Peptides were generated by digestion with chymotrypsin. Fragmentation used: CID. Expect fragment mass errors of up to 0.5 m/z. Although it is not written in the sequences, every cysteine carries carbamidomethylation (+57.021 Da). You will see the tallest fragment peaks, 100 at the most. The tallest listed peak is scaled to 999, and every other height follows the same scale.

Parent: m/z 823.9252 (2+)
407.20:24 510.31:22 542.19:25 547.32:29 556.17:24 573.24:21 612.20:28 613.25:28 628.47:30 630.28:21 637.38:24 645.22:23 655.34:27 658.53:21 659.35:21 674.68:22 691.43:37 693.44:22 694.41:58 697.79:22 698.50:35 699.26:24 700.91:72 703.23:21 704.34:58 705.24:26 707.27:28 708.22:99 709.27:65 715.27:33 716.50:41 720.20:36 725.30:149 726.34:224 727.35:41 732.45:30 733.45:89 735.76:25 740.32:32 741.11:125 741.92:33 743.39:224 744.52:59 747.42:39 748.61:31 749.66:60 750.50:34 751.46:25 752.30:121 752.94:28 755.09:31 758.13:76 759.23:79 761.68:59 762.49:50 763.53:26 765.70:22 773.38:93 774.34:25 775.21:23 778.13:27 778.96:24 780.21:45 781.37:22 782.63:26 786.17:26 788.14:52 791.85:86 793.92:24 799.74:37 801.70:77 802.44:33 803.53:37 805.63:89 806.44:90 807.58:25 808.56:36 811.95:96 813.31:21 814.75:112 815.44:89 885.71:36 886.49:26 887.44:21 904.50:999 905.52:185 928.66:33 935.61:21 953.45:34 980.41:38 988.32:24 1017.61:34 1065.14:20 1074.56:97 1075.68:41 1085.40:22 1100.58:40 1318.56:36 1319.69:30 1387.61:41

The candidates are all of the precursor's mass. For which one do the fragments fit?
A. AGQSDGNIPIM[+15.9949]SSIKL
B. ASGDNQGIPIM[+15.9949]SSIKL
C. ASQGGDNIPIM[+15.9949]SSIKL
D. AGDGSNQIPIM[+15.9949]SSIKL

Option B, ASGDNQGIPIM[+15.9949]SSIKL. Matching the b and y ions to the spectrum gives 12 for A, 16 for B, 13 for C and 13 for D.

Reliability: 99%
Peak identities:
y5: 547.32
b6-NH3: 556.17
b6: 573.24
b7-H2O: 612.20
b7: 630.28
y6: 694.41
b8-H2O: 725.30
b8-NH3: 726.34
b8-NH3 isotope: 727.35
b8: 743.39
b8 isotope: 744.52
parent-H2O++: 814.75
y8: 904.50
y8 isotope: 905.52
b10: 953.45
y9: 1017.61
y10: 1074.56
y10 isotope: 1075.68
b11: 1100.58
b14: 1387.61